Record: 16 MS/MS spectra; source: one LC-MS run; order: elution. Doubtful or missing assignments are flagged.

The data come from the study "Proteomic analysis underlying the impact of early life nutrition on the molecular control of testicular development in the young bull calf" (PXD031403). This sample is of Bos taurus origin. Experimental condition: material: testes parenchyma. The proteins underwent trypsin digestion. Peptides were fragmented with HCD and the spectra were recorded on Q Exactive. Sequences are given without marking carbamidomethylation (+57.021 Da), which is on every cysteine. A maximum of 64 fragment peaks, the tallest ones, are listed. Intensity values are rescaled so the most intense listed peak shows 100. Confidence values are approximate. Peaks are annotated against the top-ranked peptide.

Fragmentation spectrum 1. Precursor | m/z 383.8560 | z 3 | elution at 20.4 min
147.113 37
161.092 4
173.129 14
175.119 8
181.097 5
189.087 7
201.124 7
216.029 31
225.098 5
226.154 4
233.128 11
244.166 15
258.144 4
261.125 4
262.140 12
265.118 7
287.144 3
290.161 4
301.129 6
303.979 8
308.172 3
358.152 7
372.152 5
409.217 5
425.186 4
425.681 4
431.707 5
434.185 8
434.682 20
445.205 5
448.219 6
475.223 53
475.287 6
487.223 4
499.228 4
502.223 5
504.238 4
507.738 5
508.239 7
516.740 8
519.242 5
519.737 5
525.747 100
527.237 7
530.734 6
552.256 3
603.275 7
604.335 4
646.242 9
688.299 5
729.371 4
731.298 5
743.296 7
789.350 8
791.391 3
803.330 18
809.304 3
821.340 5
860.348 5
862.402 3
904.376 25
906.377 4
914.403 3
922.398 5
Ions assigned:
y1 +K	147.113
y2 +D	262.140
y3 +W	448.219
y6 +ERE	862.402
y6^2	431.707
y7^2 +S	475.223
y8^2 +T	525.747
b2 +VT	201.124
b8^2	502.223
y8-18^2	516.740
a2	173.129
internal-TS-28	161.092
internal-TS	189.087
Top hit: VTSEREWDK
ID confidence: 0.99
Mods: none
Formula: C49H76N14O18
Calculated mass: 1148.5462 Da
Matched intensity: 43%
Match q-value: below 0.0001
Measured neutral mass: 1148.546 Da

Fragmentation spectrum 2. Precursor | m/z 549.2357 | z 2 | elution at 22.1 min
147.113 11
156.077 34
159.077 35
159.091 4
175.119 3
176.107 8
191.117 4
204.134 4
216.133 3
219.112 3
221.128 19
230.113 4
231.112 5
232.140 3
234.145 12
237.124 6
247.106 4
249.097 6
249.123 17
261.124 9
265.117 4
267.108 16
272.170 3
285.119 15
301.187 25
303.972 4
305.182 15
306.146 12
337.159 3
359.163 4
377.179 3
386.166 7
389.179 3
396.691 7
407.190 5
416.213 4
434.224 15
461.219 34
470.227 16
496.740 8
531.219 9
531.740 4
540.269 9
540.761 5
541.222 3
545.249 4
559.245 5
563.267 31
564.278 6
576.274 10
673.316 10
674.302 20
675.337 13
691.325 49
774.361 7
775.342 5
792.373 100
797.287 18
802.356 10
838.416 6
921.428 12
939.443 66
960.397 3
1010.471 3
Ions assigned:
y1 +K	147.113
y2 +G	204.134
y3 +P	301.187
y4 +D	416.213
y5^2 +G	237.124
y9	960.397
b7	797.287
y7-17^2	386.166
immonium W	159.091
Top hit: HGDEWGDPGK
ID confidence: 0.90
Mods: none
Formula: C47H64N14O17
Calculated mass: 1096.4574 Da
Matched intensity: 10%
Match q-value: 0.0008
Measured neutral mass: 1096.457 Da

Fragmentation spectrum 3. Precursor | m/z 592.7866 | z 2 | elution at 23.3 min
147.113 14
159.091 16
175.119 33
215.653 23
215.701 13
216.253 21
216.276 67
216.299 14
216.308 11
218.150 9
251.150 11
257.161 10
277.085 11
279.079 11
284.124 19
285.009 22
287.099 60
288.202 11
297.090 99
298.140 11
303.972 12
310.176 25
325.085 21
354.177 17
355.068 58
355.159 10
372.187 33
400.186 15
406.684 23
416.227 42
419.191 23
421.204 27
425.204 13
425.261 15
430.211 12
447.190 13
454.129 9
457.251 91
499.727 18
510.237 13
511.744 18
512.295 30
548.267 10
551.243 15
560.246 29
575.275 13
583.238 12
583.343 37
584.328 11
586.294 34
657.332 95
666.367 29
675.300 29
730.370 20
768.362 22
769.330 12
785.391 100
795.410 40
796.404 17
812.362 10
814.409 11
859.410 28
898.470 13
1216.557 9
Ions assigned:
y1 +R	175.119
y4 +PNA	457.251
y5 +E	586.294
y6 +A	657.332
y7 +Q	785.391
y8 +L	898.470
b4	287.099
b5 +L	400.186
y7-17	768.362
a5	372.187
internal-AEP	298.140
Top hit: DGGGLQAEPNAR
ID confidence: 0.99
Mods: none
Formula: C47H77N17O19
Calculated mass: 1183.5582 Da
Matched intensity: 31%
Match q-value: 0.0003
Measured neutral mass: 1183.559 Da

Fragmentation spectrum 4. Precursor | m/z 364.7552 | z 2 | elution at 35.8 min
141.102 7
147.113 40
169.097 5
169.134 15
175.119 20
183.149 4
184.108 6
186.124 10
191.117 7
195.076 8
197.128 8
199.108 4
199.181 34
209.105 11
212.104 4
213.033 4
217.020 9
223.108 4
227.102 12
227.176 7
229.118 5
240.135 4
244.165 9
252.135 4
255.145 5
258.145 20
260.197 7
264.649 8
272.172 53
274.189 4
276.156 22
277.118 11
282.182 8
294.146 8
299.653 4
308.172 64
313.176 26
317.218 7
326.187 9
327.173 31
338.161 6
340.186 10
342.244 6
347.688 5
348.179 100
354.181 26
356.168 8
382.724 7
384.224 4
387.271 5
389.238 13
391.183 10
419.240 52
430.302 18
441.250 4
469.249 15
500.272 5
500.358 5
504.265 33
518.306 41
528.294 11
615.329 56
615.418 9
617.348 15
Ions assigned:
y1 +K	147.113
y3 +LG	317.218
y4 +L	430.302
y5^2 +G	244.165
y6 +K	615.418
y2-18	186.124
b3-17	282.182
Top hit: LKGLLGK
ID confidence: 0.70
Other possibilities: IGKVAIK, probability 0.10; LKGLIGK, probability 0.05
Measured neutral mass: 727.496 Da

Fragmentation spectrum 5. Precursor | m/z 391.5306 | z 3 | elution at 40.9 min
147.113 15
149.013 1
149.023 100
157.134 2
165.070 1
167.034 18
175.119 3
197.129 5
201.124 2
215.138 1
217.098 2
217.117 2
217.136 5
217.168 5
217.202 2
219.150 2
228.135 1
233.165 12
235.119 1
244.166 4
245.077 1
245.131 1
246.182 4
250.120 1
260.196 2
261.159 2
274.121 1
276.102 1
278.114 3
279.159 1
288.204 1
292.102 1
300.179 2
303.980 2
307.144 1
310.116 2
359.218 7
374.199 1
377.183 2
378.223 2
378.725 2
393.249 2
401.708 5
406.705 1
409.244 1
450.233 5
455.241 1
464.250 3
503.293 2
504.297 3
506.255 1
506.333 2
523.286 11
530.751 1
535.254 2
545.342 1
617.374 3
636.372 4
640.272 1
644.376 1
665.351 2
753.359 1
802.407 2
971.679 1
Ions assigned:
y1 +K	147.113
y2 +L	260.196
y5 +EEF	665.351
y6 +H	802.407
y6^2	401.708
y7^2 +P	450.233
b2 +LC	274.121
Top hit: LCPHEEFLK
ID confidence: 0.90
Mods: only the fixed ones
Formula: C53H81N13O15S
Calculated mass: 1171.5696 Da
Matched intensity: 12%
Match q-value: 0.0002
Measured neutral mass: 1171.570 Da

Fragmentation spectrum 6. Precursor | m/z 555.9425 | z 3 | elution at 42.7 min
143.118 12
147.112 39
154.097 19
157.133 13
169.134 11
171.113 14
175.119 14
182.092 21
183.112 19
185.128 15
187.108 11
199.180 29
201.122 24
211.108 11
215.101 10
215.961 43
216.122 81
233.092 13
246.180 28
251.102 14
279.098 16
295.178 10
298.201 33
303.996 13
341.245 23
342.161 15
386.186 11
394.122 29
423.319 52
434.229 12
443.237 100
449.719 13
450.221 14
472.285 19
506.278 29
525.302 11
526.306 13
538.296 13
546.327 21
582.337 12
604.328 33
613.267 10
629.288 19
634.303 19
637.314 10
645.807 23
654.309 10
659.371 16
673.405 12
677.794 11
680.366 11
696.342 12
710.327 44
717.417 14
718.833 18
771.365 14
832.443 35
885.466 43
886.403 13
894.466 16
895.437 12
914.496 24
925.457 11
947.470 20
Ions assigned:
y1 +K	147.112
y2 +V	246.180
y6	634.303
y7 +H	771.365
y7^2	386.186
y8 +D	886.403
y12^2	629.288
b9	895.437
Top hit: [Gln->pyro-Glu]-QALLNSAVDHGSDEVK
ID confidence: 0.90
Mods: cyclisation to pyroglutamate on the N-terminus
Formula: C70H112N20O27
Calculated mass: 1664.8006 Da
Matched intensity: 11%
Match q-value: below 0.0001
Measured neutral mass: 1664.806 Da

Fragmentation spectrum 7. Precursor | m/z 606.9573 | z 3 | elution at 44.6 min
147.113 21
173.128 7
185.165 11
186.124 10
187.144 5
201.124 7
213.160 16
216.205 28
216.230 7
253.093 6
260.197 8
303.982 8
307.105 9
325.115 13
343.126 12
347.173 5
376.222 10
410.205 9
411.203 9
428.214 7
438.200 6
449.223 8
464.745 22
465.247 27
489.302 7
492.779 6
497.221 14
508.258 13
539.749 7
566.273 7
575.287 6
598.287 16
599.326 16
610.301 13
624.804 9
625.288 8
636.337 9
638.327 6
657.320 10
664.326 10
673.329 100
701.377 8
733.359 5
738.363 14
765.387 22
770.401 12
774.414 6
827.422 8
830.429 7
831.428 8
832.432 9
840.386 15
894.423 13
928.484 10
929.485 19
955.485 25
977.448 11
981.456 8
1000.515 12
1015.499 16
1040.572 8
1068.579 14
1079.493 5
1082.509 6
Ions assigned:
y5	638.327
y7 +SD	840.386
y8 +H	977.448
y9^2 +T	539.749
y11^2 +GL	624.804
y12^2 +P	673.329
y12-18^2	664.326
b4-18	343.126
Top hit: EGSSIPGLTHSDAYQTR
ID confidence: 0.90
Mods: none
Formula: C76H119N23O29
Calculated mass: 1817.8544 Da
Matched intensity: 21%
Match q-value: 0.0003
Measured neutral mass: 1817.850 Da
Apparently also in the isolation window: RLEEELGQLK [z=2] - y1 147.113, y2 260.197, b5 657.320, b6 770.401, b7 827.422, b8 955.485

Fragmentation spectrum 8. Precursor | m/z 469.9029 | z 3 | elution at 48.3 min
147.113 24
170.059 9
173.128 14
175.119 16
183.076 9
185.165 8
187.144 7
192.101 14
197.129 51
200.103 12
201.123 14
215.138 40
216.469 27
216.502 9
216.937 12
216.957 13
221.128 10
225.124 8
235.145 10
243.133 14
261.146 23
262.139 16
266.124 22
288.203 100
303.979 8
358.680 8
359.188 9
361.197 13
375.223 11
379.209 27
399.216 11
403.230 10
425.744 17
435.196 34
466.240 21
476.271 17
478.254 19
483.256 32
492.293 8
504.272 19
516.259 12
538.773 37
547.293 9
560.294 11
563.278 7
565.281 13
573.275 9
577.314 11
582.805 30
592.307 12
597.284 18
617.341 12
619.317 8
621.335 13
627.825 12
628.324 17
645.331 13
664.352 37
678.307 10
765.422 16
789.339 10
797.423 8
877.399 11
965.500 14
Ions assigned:
y1 +K	147.113
y2 +D	262.139
y3 +L	375.223
y4 +T	476.271
y5 +T	577.314
y6 +S	664.352
b2 +TV	201.123
b4 +HQ	466.240
b5 +M	597.284
y5-17	560.294
a2	173.128
Top hit: TVHQMFSTTLDK
ID confidence: 0.99
Mods: none
Formula: C61H98N16O20S
Calculated mass: 1406.6864 Da
Matched intensity: 18%
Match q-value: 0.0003
Measured neutral mass: 1406.687 Da
Apparently also in the isolation window: HQLLEADISAHEDRLK [z=4] - b2 266.124, b3 379.209, b4 492.293, b5 621.335, y6 797.423

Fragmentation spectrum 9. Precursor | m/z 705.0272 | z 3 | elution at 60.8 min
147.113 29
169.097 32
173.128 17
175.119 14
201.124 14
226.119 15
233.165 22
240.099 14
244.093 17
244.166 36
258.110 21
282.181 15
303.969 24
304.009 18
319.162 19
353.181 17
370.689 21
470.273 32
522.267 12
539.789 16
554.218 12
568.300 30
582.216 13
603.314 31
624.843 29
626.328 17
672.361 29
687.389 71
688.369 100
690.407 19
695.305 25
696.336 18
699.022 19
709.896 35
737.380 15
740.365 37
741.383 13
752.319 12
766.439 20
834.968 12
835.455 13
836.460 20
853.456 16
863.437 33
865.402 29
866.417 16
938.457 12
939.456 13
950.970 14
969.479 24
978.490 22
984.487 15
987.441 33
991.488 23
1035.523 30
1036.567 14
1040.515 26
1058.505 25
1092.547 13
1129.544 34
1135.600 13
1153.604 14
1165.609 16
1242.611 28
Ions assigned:
y1 +K	147.113
y3 +GD	319.162
y6 +ANV	603.314
y7 +H	740.365
y7^2	370.689
y8 +L	853.456
y10^2 +PQ	539.789
y11 +G	1135.600
y11^2	568.300
y12^2 +L	624.843
y14^2 +GI	709.896
y15^2 +L	766.439
y16^2 +H	834.968
b5	582.216
b6 +L	695.305
b7 +G	752.319
b8 +I	865.402
b9 +L	978.490
b10 +G	1035.523
y8-18	835.455
b12-18	1242.611
precursor-18^3	699.022
Top hit: GEEEHLGILGPQLHANVGDK
ID confidence: 0.99
Mods: none
Formula: C91H145N27O31
Calculated mass: 2112.0600 Da
Matched intensity: 34%
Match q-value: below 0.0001
Measured neutral mass: 2112.060 Da

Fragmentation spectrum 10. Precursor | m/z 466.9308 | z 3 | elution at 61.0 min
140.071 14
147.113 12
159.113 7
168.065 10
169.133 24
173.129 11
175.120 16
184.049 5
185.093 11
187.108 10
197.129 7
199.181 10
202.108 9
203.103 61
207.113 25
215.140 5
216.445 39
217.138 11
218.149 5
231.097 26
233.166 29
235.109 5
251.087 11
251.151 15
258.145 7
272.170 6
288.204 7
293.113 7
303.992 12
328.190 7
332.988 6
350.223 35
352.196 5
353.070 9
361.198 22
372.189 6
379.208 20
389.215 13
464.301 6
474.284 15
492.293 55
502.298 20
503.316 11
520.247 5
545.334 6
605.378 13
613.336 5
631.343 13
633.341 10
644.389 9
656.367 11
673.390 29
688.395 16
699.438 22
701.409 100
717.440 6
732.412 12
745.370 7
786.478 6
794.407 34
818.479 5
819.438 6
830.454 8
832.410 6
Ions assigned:
y1 +K	147.113
y3 +NQ	389.215
y4 +I	502.298
y5 +E	631.343
y6 +Y	794.407
b2 +HL	251.151
b3 +Q	379.208
b4 +I	492.293
b5 +I	605.378
y2-17	258.145
y3-17	372.189
y5-18	613.336
b3-18	361.198
b4-18	474.284
a4	464.301
Top hit: HLQIIYEINQK
ID confidence: 0.99
Mods: none
Formula: C64H103N17O18
Calculated mass: 1397.7667 Da
Matched intensity: 26%
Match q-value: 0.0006
Measured neutral mass: 1397.771 Da

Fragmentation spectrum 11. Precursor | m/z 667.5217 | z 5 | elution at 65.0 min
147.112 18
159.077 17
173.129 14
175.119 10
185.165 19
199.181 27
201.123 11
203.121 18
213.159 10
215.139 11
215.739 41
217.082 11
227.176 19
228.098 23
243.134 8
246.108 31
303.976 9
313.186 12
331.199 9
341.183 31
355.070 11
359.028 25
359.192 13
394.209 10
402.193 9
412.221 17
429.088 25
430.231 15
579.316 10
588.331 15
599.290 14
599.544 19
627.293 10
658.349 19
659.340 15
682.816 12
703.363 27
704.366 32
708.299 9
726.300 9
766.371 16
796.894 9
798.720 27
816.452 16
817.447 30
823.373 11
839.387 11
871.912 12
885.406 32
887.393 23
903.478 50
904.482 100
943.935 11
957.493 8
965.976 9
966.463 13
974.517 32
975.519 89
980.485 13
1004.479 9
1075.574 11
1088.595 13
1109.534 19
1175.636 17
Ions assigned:
y1 +R	175.119
y10^2	627.293
y16^2	965.976
y20^3	766.371
y21^3 +P	798.720
b7	726.300
b8 +L	839.387
b17^2	871.912
y11-17^2	682.816
b7-18	708.299
Top hit: VDDHGTTLTPAASHPNQPLQVGDEAFHWHR
ID confidence: 0.90
Mods: none
Formula: C146H213N45O46
Calculated mass: 3332.5711 Da
Matched intensity: 10%
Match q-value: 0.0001
Measured neutral mass: 3332.572 Da

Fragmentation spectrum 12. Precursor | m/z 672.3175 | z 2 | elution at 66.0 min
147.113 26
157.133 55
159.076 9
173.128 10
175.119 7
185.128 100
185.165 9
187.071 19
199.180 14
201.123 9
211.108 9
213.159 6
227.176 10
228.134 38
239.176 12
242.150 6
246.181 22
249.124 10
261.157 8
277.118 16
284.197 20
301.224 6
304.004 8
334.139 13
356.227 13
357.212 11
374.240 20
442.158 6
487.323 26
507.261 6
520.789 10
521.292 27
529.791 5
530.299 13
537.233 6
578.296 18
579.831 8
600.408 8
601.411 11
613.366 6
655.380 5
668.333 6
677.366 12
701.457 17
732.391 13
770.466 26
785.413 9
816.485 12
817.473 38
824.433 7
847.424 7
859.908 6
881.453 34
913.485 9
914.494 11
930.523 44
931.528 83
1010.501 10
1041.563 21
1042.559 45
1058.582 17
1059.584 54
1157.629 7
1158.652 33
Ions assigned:
y1 +K	147.113
y2 +N	261.157
y4 +M[Oxidation]V	507.261
y5 +A	578.296
y6 +V	677.366
y7 +F	824.433
y8 +G	881.453
y9 +E	1010.501
b2 +GE	187.071
b3 +F	334.139
y6-64	613.366
a2	159.076
Top hit: GEFEGFVAM[Oxidation]VNK
ID confidence: 0.90
Mods: oxidation on M9
Formula: C60H90N14O19S
Calculated mass: 1342.6227 Da
Matched intensity: 15%
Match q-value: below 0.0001
Measured neutral mass: 1342.620 Da
Apparently also in the isolation window: ALVQNDTLLQVK [z=2] - b2 185.128, y2 246.181, b3 284.197, y3 374.240, y4 487.323, y5 600.408, y6 701.457, y7 816.485, y8 930.523, y9 1058.582

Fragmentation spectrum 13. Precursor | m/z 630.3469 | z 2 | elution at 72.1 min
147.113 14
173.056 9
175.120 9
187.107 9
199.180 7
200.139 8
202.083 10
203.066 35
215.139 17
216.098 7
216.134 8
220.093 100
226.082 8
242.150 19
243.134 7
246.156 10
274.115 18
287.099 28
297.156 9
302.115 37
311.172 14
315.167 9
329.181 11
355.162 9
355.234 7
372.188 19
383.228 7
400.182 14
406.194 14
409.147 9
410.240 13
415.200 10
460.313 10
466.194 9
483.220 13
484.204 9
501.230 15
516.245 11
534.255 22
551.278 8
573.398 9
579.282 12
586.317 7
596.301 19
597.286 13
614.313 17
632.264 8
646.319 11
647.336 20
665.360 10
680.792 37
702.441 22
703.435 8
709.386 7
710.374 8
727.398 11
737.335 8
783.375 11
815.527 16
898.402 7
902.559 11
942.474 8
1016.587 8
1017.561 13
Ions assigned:
y1 +K	147.113
y4 +SLI	460.313
y5 +I	573.398
y6 +E	702.441
y7 +L	815.527
y8 +S	902.559
b2-18	226.082
a2	216.098
Top hit: ENNSLEISLIK
ID confidence: 0.90
Mods: none
Formula: C54H94N14O20
Calculated mass: 1258.6769 Da
Matched intensity: 11%
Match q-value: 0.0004
Measured neutral mass: 1258.679 Da
Apparently also in the isolation window: DWILPSDYDHAEAEAR [z=3] - y1 175.120, y2 246.156, b2 302.115, b3 415.200, y6 646.319, y7 783.375, y8 898.402

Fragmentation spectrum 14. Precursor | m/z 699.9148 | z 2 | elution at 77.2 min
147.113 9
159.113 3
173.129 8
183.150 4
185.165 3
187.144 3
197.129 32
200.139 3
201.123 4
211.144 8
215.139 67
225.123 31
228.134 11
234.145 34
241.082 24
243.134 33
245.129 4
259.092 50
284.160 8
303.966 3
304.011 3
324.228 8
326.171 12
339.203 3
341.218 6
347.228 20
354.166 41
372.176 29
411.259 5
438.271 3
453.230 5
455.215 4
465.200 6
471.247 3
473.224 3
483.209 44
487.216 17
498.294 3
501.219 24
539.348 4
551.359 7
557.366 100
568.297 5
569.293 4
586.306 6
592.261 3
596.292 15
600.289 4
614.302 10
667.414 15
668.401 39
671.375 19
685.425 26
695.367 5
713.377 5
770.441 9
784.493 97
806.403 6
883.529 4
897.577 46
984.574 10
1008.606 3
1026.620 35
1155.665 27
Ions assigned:
y1 +K	147.113
y6	671.375
y7 +V	770.441
y8 +L	883.529
y9 +T	984.574
b2 +IS	201.123
b3-18	284.160
b5-18	498.294
a2	173.129
Top hit: ISTITLVPEQIGK
ID confidence: 0.90
Mods: none
Formula: C63H111N15O20
Calculated mass: 1397.8130 Da
Matched intensity: 7%
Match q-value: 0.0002
Measured neutral mass: 1397.815 Da

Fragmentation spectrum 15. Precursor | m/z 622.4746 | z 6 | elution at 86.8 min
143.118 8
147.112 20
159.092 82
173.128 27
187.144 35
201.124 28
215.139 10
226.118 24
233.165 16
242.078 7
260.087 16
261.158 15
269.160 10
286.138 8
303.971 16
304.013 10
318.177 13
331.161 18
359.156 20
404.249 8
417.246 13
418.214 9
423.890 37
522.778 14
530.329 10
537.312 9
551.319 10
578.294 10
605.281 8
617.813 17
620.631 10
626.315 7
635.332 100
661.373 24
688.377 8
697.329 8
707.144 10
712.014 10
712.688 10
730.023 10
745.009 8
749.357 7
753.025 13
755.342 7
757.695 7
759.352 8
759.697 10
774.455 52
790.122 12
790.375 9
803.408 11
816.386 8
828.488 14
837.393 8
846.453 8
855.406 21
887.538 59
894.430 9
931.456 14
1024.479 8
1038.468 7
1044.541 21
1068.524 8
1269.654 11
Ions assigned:
y1 +K	147.112
y4 +SAV	404.249
y5 +F	551.319
y6 +H	688.377
y7 +D	803.408
y8 +Q	931.456
y9 +L	1044.541
y9^2	522.778
y11 +PQ	1269.654
y11^2	635.332
y11^3	423.890
y18^3	712.014
b2 +VT	201.124
b18^3	730.023
y10-17^2	578.294
b13-17^2	790.375
a2	173.128
internal-TL-28	187.144
internal-TL	215.139
internal-PQ	226.118
immonium W	159.092
Top hit: VTLFLHNNEVYHEPHIDESWPQLQDHFSAVK
ID confidence: 0.90
Mods: none
Formula: C171H245N45O50
Calculated mass: 3728.8012 Da
Matched intensity: 47%
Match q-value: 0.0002
Measured neutral mass: 3728.804 Da
Apparently also in the isolation window: GSDVIIMLVGNK [z=2] - b3 260.087, y2 261.158, y3 318.177, b4 359.156, y4 417.246, y5 530.329, y6 661.373, y7 774.455, y8 887.538

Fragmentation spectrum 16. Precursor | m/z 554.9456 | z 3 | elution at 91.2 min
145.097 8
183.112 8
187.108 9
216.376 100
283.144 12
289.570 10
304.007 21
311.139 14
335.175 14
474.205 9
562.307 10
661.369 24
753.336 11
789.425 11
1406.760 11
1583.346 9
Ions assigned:
y3 +GMK	335.175
y5 +VQ	562.307
y6 +V	661.369
y7 +Q	789.425
b2 +YF	311.139
b3 +Y	474.205
a2	283.144
Top hit: YFYISAEQVVQGMK
ID confidence: 0.90
Mods: none
Formula: C77H115N17O22S
Calculated mass: 1661.8123 Da
Matched intensity: 33%
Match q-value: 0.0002
Measured neutral mass: 1661.815 Da